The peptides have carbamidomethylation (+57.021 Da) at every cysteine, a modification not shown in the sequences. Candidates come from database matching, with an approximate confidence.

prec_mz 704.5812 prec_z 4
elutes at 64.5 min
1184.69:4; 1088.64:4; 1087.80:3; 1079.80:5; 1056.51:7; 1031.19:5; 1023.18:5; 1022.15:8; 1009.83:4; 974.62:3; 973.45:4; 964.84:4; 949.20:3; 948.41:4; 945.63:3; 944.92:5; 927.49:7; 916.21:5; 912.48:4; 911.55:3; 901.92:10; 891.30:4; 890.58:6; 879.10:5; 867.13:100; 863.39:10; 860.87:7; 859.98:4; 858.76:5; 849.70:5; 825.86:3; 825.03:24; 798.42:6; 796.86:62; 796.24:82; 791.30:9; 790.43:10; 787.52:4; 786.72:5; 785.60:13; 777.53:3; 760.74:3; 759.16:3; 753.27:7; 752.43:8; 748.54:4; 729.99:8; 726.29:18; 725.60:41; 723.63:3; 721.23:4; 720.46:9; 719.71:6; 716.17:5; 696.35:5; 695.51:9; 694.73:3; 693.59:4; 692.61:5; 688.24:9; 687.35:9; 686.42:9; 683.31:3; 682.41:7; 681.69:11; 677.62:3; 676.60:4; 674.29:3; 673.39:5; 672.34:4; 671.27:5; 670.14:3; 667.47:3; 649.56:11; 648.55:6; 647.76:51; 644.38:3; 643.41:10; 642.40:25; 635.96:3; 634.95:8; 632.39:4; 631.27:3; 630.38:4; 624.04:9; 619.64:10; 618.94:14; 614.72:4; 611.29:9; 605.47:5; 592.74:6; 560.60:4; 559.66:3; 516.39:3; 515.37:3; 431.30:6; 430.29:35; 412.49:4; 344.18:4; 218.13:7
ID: IDDPDDKKPEDWDKPEHIPDPDAK, 99%
PTMs: none
Calculated monoisotopic mass: 2814.2984 Da
Error: -1.0 ppm
Matched intensity: 43%
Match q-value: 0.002
Neutral mass: 2814.296 Da
Residues whose order the peaks leave open: I1-D2, P4-D6, P9-D11, K14-I18, P19-D20, P21-D22, A23-K24
Ions assigned: 218.13 y2 | 344.18 b3 | 430.29 y4 | 431.30 y4+i | 624.04 y11(2+) | 634.95 b11(2+) | 642.40 y6 | 643.41 y6+i | 671.27 b6 | 681.69 y12(2+) | 725.60 b18(3+) | 785.60 b13(2+) | 796.24 b20(3+) | 825.03 y21(3+) | 863.39 y22(3+) | 867.13 b22(3+) | 927.49 b8 | 1022.15 b17-H2O(2+)

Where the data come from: Species: Magallana gigas. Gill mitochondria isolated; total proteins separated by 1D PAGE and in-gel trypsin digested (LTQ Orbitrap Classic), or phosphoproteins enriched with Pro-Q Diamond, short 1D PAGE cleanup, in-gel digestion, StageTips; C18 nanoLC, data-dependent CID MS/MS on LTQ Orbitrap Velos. Experimental condition: material: gill mitochondria; extract: phosphoprotein-enriched mitochondrial proteins. The sample was digested using trypsin. The fragmentation method was CID. Low-resolution MS/MS; allow 0.5 m/z on fragment masses.